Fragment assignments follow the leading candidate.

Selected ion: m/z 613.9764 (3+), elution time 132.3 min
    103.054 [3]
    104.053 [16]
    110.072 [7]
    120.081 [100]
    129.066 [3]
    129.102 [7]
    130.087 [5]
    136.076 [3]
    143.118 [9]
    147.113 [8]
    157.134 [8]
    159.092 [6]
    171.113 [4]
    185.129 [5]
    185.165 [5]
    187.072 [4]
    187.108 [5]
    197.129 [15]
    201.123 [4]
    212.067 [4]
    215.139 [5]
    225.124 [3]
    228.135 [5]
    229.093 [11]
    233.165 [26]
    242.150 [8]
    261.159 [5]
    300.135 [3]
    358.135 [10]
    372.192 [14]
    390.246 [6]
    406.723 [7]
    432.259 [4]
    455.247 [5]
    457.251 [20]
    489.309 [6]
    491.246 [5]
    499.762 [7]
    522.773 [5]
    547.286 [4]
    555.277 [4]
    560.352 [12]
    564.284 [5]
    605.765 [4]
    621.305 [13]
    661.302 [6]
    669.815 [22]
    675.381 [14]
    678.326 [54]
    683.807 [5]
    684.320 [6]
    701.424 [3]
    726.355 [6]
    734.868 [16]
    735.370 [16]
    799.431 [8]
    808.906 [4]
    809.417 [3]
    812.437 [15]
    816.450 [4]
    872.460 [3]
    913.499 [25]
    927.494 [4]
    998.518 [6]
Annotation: y1+ +K at 147.11, y3+ +SR at 390.25, y5+ +AV at 560.35, y6+ +D at 675.38, y7+ +H at 812.44, y7++ at 406.72, y8+ +W at 998.52, y8++ at 499.76, y9++ +E at 564.28, y10++ +N at 621.31, y11++ +N at 678.33, y12++ +I at 734.87, b2+ +(-17.03)-QI at 225.12, b3+ +F at 372.19, y1-H2O+ at 129.10, y1-NH3+ at 130.09, y8-NH3++ at 491.25, y9-H2O++ at 555.28, y11-NH3++ at 669.82, y12-NH3++ at 726.36, a2+ at 197.13, int(AV-CO) at 143.12, int(AV) at 171.11, int(DA) at 187.07, int(VS) at 187.11, int(IN) at 228.14, int(NN) at 229.09, int(IF-CO) at 233.17, int(IF) at 261.16, int(NNE) at 358.14, immonium H at 110.07, immonium F at 120.08, immonium W at 159.09, y12++ 13C at 735.37
First choice: (-17.03)-QIFINNEWHDAVSRK 0.99
Calculated monoisotopic mass: 1838.9064 Da | Mass error: +0.5 ppm | Matched intensity: 71% | Cleavages seen: 11 of 14 | Species: Homo sapiens | Observed mass: 1838.907 Da | Order not shown by the fragments: Q1-I2, A11-V12, S13-R14

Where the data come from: Origin (species): Homo sapiens. Recorded for this sample: method: Q Exactive, LC-MS/MS. Tandem mass spectra were obtained by HCD.